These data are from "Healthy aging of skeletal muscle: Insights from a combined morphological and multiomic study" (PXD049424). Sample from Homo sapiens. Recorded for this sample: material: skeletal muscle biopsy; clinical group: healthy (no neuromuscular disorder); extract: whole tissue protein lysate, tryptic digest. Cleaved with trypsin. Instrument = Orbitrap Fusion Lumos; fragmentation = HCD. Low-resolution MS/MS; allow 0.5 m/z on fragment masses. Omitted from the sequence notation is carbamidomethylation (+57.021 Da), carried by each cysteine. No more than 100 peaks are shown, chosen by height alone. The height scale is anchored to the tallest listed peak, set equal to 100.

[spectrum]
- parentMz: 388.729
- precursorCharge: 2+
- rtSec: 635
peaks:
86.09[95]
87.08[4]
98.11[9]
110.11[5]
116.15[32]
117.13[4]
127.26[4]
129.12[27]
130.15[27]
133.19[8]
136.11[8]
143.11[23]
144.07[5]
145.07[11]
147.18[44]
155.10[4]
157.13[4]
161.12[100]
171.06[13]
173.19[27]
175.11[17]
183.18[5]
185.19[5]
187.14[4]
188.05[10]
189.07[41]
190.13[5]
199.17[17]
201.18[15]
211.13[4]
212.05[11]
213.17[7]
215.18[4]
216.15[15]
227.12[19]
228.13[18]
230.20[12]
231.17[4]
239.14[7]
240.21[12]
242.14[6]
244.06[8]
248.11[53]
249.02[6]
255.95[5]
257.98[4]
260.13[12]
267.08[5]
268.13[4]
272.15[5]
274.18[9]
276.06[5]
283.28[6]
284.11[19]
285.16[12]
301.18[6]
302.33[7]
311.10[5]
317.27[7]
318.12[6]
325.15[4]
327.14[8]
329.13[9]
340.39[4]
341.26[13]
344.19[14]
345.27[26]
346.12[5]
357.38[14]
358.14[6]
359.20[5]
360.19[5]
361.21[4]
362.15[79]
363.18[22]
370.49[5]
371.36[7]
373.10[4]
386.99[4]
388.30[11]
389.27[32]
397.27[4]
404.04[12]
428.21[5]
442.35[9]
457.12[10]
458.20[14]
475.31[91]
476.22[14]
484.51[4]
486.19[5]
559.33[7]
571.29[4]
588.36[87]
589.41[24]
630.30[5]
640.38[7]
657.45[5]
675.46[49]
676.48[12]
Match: TSLINTK
ID confidence: high
PTMs: none
Elemental formula: C33H61N9O12
Fragment matches: 86.09: imm(L/I) | 129.12: y1-H2O | 147.18: y1 | 161.12: a2 | 171.06: b2-H2O | 189.07: b2 | 248.11: y2 | 274.18: a3 | 284.11: b3-H2O | 344.19: y3-H2O | 362.15: y3 | 363.18: y3 13C | 397.27: b4-H2O | 458.20: y4-NH3 | 475.31: y4 | 476.22: y4 13C | 571.29: y5-NH3 | 588.36: y5 | 589.41: y5 13C | 630.30: b6 | 657.45: y6-H2O | 675.46: y6 | 676.48: y6 13C